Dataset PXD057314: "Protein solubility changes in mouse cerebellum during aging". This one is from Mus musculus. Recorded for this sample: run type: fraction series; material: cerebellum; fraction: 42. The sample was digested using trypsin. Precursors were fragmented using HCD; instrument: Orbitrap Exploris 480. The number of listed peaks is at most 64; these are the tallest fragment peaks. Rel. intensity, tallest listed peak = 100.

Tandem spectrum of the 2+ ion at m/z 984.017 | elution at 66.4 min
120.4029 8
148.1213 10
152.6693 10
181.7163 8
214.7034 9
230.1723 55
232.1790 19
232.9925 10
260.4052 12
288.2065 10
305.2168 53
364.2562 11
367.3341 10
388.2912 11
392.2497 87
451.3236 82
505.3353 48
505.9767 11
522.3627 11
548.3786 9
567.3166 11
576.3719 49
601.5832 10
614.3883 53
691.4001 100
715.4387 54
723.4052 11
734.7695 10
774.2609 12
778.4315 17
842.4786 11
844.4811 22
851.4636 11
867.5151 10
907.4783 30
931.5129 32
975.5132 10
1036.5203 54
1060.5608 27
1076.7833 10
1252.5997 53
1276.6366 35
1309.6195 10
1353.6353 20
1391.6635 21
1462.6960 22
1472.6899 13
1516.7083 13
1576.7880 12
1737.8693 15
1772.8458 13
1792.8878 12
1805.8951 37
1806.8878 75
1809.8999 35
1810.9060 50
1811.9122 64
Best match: [+304.2071]-SIADSEESETYK[+304.2071] [0.99]
Modified residues: a TMTpro tag on the N-terminus and a TMTpro tag on K12
Chemical formula: C72[13C]14H137N15[15N]4O32
Matched intensity: 58%
Cleavages seen: 11 of 11
Protein: Replication termination factor 2 (Rtf2, Q99K95)
Observed mass: 1966.019 Da
Residues whose order the peaks leave open: none
Identified fragments: 305.2168 cleaved tag, 364.2562 a_1, 392.2497 b_1, 451.3236 y_1, 505.3353 b_2, 548.3786 a_3, 576.3719 b_3, 614.3883 y_2, 691.4001 b_4, 715.4387 y_3, 778.4315 b_5, 844.4811 y_4, 907.4783 b_6, 931.5129 y_5, 1036.5203 b_7, 1060.5608 y_6, 1252.5997 b_9, 1276.6366 y_8, 1353.6353 b_10, 1391.6635 y_9, 1462.6960 y_10, 1516.7083 b_11